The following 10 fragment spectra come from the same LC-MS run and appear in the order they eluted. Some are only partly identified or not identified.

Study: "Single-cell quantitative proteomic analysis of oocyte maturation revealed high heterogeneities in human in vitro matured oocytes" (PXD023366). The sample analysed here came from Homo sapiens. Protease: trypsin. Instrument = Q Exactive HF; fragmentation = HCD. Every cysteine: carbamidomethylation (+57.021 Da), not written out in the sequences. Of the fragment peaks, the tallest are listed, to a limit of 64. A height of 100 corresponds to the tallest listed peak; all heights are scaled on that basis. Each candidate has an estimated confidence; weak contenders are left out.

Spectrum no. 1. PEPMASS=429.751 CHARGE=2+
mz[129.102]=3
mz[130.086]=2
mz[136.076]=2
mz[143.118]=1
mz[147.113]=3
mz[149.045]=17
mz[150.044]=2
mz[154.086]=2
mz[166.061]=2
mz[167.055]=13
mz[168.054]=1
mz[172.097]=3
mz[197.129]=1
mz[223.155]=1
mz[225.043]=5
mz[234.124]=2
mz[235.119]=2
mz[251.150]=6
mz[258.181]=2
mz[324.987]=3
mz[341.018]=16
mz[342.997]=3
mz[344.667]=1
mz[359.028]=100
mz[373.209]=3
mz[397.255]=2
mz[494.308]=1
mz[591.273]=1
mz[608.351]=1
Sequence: LHNPHLK, 90%
Matched intensity: 11%
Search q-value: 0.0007
Termini: one end was not made by the enzyme
Peak identities: 147.113 [y1], 397.255 [y3], 494.308 [y4], 608.351 [y5], 373.209 [y6 2+], 251.150 [b2], 129.102 [y1-H2O], 130.086 [y1-NH3], 223.155 [a2]

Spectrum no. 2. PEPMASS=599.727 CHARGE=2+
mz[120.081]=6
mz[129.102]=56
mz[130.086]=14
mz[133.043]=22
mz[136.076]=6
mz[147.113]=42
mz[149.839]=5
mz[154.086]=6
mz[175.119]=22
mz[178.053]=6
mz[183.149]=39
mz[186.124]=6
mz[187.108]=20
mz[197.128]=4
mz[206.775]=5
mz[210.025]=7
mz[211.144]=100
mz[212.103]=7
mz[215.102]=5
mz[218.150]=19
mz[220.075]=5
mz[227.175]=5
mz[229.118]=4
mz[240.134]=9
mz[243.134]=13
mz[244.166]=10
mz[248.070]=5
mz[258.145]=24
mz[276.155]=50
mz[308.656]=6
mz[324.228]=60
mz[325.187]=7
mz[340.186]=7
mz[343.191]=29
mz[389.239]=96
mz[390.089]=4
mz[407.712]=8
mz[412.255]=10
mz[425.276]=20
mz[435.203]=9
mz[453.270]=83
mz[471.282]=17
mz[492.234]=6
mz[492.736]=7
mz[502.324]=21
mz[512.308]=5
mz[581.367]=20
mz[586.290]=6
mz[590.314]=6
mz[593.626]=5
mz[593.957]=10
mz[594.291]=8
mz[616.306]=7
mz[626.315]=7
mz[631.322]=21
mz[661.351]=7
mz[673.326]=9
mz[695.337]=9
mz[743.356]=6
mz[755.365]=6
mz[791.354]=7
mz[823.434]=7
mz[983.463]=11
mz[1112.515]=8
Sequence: CSCCPVGCAK, 90%
Matched intensity: 19%
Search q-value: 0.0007
Termini: one end was not made by the enzyme
Peak identities: 147.113 [y1], 218.150 [y2], 435.203 [y4], 631.322 [y6], 791.354 [y7], 248.070 [b2], 129.102 [y1-H2O], 130.086 [y1-NH3], 390.089 [b3-H2O], 133.043 [a1], 220.075 [a2]

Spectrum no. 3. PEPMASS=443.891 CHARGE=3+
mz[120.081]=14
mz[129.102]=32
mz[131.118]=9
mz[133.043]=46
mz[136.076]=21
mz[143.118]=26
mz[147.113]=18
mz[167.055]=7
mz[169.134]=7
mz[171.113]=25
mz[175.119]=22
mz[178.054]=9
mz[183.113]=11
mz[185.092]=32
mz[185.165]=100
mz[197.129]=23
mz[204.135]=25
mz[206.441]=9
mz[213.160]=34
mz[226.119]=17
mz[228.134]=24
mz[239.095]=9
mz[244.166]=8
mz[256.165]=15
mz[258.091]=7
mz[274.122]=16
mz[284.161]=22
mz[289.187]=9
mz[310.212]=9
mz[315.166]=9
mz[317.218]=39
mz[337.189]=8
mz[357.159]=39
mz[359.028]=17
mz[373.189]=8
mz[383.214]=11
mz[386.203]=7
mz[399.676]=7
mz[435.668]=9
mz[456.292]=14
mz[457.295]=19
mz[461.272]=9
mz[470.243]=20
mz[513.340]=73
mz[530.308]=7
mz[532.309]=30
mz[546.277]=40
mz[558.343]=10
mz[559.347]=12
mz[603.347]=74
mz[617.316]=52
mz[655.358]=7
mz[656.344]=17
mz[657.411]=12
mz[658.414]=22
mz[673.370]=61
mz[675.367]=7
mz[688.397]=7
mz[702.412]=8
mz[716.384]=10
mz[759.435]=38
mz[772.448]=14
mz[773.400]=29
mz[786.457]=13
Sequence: unassigned

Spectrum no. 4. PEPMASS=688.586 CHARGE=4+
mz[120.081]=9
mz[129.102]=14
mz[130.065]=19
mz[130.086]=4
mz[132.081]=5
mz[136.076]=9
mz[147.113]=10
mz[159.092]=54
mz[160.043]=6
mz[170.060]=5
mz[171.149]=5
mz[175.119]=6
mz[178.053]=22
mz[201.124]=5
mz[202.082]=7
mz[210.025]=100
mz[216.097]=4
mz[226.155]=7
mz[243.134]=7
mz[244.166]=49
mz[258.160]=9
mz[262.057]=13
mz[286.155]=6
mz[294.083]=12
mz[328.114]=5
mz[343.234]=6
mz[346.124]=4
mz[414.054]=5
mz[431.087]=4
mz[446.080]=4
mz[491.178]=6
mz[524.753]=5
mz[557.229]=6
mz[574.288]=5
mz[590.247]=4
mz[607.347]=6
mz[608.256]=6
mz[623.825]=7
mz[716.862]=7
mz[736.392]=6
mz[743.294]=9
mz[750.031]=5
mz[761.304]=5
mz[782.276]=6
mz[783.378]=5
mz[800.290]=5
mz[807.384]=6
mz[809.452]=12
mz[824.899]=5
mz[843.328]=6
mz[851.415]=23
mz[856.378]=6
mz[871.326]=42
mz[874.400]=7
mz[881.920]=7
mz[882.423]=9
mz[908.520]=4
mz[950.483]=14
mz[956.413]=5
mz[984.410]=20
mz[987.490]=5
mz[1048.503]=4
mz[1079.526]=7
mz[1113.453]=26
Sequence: AFDRHCNM(+15.99)VLENVKEMWTEVPK at M+2, 45% or AFDRHCNMVLENVKEM(+15.99)WTEVPK at M+2, 5%
The fragments leave the site open.
Peak identities (first sequence): 147.113 [y1], 244.166 [y2], 343.234 [y3], 574.288 [y9 2+], 623.825 [y10 2+], 129.102 [y1-H2O], 130.086 [y1-NH3], 226.155 [y2-H2O], 984.410 [b8-CH4SO], 120.081 [imm(F)], 159.092 [imm(W)]

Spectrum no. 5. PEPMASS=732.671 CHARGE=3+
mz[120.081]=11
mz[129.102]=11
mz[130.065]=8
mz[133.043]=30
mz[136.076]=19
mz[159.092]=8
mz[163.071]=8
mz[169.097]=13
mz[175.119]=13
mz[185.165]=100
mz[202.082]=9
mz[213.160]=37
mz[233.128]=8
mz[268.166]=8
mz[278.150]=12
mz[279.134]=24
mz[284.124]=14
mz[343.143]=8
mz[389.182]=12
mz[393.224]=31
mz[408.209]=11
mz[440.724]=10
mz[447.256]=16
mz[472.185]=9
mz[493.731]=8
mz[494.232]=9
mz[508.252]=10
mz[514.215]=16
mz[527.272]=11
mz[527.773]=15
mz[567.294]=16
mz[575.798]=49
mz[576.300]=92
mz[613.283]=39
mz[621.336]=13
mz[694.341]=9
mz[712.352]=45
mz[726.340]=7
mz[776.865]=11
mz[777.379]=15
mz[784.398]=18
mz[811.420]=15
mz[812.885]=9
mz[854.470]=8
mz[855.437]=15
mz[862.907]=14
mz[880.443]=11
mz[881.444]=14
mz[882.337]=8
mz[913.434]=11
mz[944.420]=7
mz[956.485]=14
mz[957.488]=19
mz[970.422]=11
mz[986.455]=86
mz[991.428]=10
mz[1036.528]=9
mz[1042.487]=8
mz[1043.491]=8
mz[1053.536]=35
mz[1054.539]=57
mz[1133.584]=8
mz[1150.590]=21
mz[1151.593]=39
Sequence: CN(-17.03)LTTACCQHLFSVLSSSK, 40%
Peak identities: 408.209 [y4], 776.865 [y13 2+], 862.907 [y15 2+], 913.434 [y16 2+], 472.185 [b4], 129.102 [y1-H2O], 133.043 [a1], 343.143 [a3], 120.081 [imm(F)]

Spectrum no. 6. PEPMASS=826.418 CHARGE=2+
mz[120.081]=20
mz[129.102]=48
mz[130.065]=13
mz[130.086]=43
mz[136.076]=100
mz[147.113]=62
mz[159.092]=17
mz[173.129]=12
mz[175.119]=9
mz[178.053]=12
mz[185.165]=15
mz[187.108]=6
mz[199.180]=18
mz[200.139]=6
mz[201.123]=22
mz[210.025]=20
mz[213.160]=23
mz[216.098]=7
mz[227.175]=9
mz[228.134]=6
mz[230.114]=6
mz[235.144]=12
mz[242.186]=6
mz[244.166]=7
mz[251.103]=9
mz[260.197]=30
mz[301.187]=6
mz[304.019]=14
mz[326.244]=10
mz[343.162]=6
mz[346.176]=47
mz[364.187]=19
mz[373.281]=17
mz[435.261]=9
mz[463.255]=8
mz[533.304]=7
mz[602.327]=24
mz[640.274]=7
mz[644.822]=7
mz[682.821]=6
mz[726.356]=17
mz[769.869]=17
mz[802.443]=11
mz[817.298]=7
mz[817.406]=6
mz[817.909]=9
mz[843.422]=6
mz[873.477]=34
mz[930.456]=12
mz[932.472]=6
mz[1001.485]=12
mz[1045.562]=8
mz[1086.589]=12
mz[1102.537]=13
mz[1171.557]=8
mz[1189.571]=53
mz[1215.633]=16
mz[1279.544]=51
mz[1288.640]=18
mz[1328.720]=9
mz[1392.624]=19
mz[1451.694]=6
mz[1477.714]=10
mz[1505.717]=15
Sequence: LSYVSTASGFEDLLK + a sodium ion in place of a proton (+21.982 Da) (site open), 90%
Peak identities: 147.113 [y1], 260.197 [y2], 373.281 [y3], 843.422 [y7], 930.456 [y8], 1001.485 [y9], 1102.537 [y10], 1189.571 [y11], 1288.640 [y12], 644.822 [y12 2+], 1451.694 [y13], 726.356 [y13 2+], 769.869 [y14 2+], 201.123 [b2], 364.187 [b3], 463.255 [b4], 1279.544 [b12], 1392.624 [b13], 1505.717 [b14], 129.102 [y1-H2O], 130.086 [y1-NH3], 242.186 [y2-H2O], 1171.557 [y11-H2O], 346.176 [b3-H2O], 173.129 [a2], 435.261 [a4], 1477.714 [a14], 817.406 [prec-H2O 2+], 187.108 [internal-VS], 199.180 [internal-LL-CO], 216.098 [internal-ASG], 227.175 [internal-LL], 251.103 [internal-SY], 120.081 [imm(F)], 136.076 [imm(Y)], 817.909 [prec-H2O 2+ M+1]

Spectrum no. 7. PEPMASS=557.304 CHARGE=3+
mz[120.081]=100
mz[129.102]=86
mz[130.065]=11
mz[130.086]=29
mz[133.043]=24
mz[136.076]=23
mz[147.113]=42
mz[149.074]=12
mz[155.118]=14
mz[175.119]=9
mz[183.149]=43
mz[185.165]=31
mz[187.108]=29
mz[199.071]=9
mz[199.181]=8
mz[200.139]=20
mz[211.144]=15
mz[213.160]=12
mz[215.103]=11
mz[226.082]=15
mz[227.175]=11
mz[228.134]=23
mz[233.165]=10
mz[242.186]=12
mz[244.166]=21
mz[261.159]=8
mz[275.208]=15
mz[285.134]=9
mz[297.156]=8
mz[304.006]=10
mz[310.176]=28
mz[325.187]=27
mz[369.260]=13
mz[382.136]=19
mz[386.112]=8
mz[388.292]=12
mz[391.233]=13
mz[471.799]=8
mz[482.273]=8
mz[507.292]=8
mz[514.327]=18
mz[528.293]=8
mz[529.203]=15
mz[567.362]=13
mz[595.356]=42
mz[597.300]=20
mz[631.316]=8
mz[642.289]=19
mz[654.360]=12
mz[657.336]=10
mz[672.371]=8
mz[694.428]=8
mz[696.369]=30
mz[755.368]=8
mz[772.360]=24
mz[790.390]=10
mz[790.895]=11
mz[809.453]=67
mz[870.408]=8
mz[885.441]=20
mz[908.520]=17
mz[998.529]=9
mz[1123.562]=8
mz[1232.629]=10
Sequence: PLNLSFLLDEHFPK, 99%
Matched intensity: 42%
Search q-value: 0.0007
Termini: one end was not made by the enzyme
Peak identities: 147.113 [y1], 244.166 [y2], 391.233 [y3], 528.293 [y4], 657.336 [y5], 772.360 [y6], 885.441 [y7], 998.529 [y8], 1232.629 [y10], 211.144 [b2], 325.187 [b3], 672.371 [b6], 129.102 [y1-H2O], 130.086 [y1-NH3], 507.292 [b5-H2O], 654.360 [b6-H2O], 183.149 [a2], 382.136 [internal-DEH], 529.203 [internal-DEHF], 120.081 [imm(F)]

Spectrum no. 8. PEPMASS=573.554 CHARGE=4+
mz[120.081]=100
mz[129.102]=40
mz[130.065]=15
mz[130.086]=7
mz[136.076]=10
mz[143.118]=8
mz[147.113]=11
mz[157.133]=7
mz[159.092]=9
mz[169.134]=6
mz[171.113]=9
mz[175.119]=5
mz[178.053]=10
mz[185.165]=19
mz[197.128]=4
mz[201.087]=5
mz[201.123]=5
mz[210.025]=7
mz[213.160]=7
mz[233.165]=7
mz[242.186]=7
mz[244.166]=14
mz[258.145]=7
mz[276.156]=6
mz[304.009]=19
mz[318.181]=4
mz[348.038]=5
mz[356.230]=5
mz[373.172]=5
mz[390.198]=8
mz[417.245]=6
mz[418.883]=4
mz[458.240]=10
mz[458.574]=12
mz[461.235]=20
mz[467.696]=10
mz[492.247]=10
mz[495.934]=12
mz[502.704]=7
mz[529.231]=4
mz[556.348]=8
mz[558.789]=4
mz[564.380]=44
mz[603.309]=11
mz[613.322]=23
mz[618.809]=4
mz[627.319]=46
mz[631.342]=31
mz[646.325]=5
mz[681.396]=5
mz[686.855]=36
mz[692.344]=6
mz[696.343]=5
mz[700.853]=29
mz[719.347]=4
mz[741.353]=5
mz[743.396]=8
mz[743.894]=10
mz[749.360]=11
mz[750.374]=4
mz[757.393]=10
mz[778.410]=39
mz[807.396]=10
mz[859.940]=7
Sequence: unassigned

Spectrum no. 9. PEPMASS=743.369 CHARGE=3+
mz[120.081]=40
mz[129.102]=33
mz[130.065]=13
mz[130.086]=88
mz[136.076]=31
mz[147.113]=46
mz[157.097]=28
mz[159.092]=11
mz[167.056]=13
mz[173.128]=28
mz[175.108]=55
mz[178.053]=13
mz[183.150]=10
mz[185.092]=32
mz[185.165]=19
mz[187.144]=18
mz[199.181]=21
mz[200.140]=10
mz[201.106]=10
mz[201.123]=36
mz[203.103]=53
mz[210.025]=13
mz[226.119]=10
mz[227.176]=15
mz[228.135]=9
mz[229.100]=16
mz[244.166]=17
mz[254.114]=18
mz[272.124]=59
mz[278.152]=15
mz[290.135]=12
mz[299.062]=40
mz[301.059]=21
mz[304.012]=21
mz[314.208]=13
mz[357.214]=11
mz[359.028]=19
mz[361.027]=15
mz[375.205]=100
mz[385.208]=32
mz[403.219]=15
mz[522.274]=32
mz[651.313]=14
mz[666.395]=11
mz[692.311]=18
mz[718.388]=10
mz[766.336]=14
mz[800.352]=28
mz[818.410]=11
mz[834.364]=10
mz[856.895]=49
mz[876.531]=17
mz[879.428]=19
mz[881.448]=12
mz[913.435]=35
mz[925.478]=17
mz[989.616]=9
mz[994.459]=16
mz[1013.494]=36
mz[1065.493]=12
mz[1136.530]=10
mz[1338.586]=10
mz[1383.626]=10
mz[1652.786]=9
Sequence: unknown

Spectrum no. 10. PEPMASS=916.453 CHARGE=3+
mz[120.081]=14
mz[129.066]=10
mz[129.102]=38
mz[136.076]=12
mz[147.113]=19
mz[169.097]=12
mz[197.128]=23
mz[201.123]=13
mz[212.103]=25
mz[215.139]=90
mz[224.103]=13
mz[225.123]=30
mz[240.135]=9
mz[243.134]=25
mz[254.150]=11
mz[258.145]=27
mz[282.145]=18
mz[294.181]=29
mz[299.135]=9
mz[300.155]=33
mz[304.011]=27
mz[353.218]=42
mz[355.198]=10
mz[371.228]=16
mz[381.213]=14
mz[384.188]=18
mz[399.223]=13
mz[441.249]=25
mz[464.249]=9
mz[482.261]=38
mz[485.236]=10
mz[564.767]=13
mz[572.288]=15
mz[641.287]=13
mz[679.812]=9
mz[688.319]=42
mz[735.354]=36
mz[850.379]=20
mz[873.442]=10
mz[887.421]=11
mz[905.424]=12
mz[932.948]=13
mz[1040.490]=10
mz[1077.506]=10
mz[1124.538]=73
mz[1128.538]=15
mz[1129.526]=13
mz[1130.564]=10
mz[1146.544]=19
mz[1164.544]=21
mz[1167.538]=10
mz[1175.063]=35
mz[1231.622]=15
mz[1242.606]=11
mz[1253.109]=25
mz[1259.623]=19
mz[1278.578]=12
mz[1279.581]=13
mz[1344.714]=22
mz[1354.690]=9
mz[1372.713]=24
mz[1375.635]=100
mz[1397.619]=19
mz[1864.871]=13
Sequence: unknown